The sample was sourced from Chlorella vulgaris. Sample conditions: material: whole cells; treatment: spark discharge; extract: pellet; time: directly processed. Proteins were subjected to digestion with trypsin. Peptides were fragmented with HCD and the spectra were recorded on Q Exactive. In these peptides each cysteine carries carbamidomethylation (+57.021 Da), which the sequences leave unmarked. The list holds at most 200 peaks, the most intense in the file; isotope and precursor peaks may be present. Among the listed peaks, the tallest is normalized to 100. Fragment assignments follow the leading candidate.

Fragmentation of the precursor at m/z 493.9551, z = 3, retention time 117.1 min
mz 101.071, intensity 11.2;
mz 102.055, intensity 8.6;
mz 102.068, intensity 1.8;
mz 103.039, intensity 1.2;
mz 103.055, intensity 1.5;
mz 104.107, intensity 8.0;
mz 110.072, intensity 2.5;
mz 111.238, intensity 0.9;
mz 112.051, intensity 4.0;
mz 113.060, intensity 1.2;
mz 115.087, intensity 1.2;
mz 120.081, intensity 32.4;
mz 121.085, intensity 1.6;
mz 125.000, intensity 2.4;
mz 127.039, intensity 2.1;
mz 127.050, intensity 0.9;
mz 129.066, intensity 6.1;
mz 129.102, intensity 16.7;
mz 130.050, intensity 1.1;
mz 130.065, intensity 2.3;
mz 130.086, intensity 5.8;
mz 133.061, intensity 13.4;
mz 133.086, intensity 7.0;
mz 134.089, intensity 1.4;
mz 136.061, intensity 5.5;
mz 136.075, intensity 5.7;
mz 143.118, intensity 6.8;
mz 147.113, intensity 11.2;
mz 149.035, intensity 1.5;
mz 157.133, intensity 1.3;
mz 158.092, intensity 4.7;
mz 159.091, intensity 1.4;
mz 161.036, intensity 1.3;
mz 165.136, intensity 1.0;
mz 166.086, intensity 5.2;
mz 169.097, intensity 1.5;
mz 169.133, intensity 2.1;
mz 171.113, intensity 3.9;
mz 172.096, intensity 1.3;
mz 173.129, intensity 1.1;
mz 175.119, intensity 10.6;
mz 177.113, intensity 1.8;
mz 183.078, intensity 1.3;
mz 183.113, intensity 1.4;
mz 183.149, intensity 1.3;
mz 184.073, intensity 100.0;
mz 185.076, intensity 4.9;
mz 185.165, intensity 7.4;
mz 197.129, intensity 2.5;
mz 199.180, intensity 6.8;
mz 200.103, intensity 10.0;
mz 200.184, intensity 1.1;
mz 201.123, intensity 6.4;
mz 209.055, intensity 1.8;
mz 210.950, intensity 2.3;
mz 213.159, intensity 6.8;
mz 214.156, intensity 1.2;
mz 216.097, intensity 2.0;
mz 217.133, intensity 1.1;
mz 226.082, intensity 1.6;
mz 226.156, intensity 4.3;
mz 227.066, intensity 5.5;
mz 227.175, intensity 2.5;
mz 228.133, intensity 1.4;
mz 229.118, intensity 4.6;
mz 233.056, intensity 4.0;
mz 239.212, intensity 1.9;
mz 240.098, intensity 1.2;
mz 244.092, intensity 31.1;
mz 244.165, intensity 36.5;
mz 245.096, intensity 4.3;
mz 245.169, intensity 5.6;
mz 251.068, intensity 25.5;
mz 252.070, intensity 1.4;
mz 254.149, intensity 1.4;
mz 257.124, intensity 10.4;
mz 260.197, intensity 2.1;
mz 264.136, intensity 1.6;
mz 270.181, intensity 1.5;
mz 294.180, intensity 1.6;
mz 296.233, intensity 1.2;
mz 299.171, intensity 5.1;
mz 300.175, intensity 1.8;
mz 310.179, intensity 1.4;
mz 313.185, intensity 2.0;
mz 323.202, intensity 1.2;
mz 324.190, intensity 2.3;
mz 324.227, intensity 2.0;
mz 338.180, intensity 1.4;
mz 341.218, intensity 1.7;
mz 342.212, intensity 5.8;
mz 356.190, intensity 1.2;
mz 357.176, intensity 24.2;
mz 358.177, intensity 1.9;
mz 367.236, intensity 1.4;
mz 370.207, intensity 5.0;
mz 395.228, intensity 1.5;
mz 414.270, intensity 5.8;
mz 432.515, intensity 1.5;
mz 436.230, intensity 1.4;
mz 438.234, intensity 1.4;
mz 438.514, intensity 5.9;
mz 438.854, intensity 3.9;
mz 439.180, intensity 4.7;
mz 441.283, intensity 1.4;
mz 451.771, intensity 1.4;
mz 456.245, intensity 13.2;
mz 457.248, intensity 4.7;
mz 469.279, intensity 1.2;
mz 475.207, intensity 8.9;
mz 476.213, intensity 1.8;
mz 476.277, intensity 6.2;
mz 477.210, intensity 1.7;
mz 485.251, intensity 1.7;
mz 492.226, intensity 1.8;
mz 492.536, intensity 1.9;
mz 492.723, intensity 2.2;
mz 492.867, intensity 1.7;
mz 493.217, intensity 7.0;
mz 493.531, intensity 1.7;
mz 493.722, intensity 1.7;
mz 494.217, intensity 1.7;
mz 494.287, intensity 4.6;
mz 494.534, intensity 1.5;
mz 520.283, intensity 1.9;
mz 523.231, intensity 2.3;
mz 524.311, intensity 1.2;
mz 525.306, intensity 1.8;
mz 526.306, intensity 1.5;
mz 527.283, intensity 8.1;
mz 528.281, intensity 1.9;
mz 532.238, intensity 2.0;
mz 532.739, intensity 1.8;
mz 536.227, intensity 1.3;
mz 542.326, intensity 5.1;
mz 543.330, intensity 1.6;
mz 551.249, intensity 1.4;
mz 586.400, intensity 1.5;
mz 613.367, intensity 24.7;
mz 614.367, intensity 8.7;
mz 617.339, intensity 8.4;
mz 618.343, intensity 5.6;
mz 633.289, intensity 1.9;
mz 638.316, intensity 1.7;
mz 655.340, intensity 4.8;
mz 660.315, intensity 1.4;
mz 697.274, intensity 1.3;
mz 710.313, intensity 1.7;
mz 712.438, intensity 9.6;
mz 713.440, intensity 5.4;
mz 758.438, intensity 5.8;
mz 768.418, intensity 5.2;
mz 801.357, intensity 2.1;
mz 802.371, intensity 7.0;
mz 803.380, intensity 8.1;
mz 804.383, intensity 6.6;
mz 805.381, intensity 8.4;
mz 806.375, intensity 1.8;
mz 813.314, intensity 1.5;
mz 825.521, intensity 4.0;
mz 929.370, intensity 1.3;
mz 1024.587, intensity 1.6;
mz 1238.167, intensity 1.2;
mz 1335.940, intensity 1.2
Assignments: 147.11 y1 +K, 244.17 y2 +P, 414.27 y4 +GL, 542.33 y5 +Q, 613.37 y6 +A, 712.44 y7 +V, 825.52 y8 +L, 244.09 b2 +DQ, 357.18 b3 +L, 456.25 b4 +V, 527.28 b5 +A, 655.34 b6 +Q, 768.42 b7 +L, 129.10 y1-H2O, 130.09 y1-NH3, 226.16 y2-H2O, 525.31 y5-NH3, 226.08 b2-H2O, 227.07 b2-NH3, 438.23 b4-H2O, 638.32 b6-NH3, 216.10 a2, 257.12 internal AQG, 299.17 internal VAQ, 313.19 internal AQL, 341.22 internal QLV, 356.19 internal VAQG, 370.21 internal AQGL, 101.07 immonium Q, 245.10 b2 isotope, 245.17 y2 isotope, 300.18 internal VAQ isotope, 358.18 b3 isotope, 457.25 b4 isotope, 543.33 y5 isotope, 614.37 y6 isotope, 713.44 y7 isotope
Top hit: DQLVAQLVAQGLPK
P(correct): 99%
Modified residues: none; Molecular formula: C66H114N18O20; Calculated monoisotopic mass: 1478.8457 Da; Precursor mass error: -1.5 ppm; Intensity explained: 36%; Organism: Chlorella vulgaris; Order not shown by the fragments: D1-Q2, G11-L12